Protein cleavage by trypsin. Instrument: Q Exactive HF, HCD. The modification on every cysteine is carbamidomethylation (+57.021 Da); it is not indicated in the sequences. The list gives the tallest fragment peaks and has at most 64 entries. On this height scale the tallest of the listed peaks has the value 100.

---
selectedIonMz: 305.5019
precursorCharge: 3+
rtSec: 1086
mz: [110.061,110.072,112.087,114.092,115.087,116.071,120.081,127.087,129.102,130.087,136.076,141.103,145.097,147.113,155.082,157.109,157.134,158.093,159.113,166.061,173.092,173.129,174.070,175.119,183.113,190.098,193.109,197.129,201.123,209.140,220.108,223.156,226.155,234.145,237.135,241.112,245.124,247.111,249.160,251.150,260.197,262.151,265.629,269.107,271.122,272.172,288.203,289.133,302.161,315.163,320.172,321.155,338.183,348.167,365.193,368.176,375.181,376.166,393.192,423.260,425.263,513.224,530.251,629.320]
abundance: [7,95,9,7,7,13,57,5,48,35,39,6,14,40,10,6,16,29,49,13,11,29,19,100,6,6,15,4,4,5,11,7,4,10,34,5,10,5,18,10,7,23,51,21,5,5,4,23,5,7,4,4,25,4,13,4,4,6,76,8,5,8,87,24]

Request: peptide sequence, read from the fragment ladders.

With m/z 305.5019 and charge 3+, the precursor has a neutral mass of 913.484 Da.

y-ion series, C-terminus onward, starting at 19.018 (water plus a proton):
y1 175.119: +156.101 = R
y2 262.151: +87.032 = S
y3 393.192: +131.041 = M
y4 530.251: +137.059 = H
y5 629.320: +99.069 = V
Gap between the last y ion and the whole peptide (MH+): 285.17 = unidentified residues

What the steps support is [285.17]VHMSR; they leave the rest open.

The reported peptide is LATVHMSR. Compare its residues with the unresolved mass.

LAT accounts for the 285.17 gap (calc. 285.169).
Whole peptide: calculated 913.480 Da, measured 913.484.

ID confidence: confident
Marked peaks:
| m/z | ion |
|---|---|
| 110.07 | imm. H |
| 112.09 | imm. R-17 |
| 145.10 | int AT-28 |
| 155.08 | int AT-18 |
| 157.11 | y1-18 |
| 157.13 | a2 |
| 158.09 | y1-17 |
| 173.09 | int AT |
| 173.13 | int TV-28 |
| 175.12 | y1 |
| 183.11 | int TV-18 |
| 201.12 | int TV |
| 209.14 | int VH-28 |
| 237.14 | int VH |
| 241.11 | int HM-28 |
| 245.12 | y2-17 |
| 262.15 | y2 |
| 265.63 | y4^2 |
| 269.11 | int HM |
| 315.16 | y5^2 |
| 320.17 | int TVH-18 |
| 338.18 | int TVH |
| 368.18 | int VHM |
| 375.18 | y3-18 |
| 376.17 | y3-17 |
| 393.19 | y3 |
| 513.22 | y4-17 |
| 530.25 | y4 |
| 629.32 | y5 |